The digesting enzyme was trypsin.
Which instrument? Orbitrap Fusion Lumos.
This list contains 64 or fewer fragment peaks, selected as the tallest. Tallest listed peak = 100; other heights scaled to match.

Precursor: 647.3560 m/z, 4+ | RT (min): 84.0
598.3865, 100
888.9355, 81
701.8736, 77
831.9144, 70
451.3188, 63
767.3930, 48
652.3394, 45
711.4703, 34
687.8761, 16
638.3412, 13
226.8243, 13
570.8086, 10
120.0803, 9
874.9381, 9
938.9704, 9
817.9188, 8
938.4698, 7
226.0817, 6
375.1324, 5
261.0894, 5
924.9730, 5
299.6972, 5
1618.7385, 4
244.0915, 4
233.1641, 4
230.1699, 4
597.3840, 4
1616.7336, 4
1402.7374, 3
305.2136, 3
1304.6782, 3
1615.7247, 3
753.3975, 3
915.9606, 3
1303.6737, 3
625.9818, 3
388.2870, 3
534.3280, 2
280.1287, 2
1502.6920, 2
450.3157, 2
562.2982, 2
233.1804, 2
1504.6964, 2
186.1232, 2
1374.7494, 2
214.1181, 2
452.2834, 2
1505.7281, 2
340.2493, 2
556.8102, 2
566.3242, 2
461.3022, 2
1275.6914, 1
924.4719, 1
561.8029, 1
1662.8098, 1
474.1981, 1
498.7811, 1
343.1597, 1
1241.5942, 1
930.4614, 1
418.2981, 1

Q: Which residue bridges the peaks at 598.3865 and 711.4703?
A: The distance between the peaks is 113.0838, which fits the residue mass of leucine or isoleucine (L/I), 113.0841.

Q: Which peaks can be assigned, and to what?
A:
120.0803 → imm F
186.1232 → int(NV-CO)
214.1181 → int(NV)
226.0817 → int(EN-H2O)
244.0915 → int(EN)
261.0894 → int(ME)
299.6972 → y2(2+)
305.2136 → intact tag
343.1597 → int(ENV)
375.1324 → int(MEN)
451.3188 → y1
452.2834 → b1
474.1981 → int(VMEN)
498.7811 → b5(2+)
561.8029 → b7-H2O(2+)
562.2982 → b7-NH3(2+)
570.8086 → b7(2+)
598.3865 → y2
652.3394 → b8(2+)
701.8736 → b9(2+)
711.4703 → y3
767.3930 → b10(2+)
831.9144 → b11(2+)
888.9355 → b12(2+)
938.4698 → b13(2+)
938.9704 → b13(2+) M+1
1303.6737 → b8
1304.6782 → b8 M+1
1374.7494 → a9
1402.7374 → b9
1662.8098 → b11

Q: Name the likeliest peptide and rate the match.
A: {"(tmtpro)-FQRPYGSYVMENVLFK(tmtpro)": "near certain, 99%"}

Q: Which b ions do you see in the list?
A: b1, b5, b7, b8, b9, b10, b11, b12 and b13.

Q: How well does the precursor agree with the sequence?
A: Theoretical m/z 647.3563; mass error -0.5 ppm.

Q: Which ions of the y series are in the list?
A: y1, y2 and y3.